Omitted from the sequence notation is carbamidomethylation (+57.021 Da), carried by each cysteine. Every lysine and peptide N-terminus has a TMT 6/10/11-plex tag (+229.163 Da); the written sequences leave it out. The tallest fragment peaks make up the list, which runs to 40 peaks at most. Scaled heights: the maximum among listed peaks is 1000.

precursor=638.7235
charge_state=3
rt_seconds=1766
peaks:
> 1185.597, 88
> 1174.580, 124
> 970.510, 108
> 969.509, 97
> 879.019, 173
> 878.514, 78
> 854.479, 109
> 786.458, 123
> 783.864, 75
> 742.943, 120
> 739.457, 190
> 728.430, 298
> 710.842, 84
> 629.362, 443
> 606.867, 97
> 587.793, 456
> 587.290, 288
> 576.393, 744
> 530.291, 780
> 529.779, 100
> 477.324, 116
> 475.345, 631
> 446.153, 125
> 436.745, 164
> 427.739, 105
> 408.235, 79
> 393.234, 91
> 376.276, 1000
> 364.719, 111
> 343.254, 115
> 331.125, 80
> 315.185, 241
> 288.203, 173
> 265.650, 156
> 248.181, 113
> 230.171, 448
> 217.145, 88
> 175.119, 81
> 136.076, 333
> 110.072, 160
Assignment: ISPPVKEEEAK 90%
Chemical formula: C78[13C]12H151N16[15N]3O25 | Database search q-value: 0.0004
Fragment ions: 230.171 (cleaved tag); 343.254 (b1+); 376.276 (y1+); 742.943 (y9++); 786.458 (y10++)

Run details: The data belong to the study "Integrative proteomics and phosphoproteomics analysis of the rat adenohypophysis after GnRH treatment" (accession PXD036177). In terms of species, the sample is from Rattus norvegicus. Sample details: material: adenohypophysis; multiplexed conditions: negative control and GnRH (gonadorelin) treated. The proteins underwent trypsin digestion. Fragmentation: HCD; instrument: Q Exactive HF.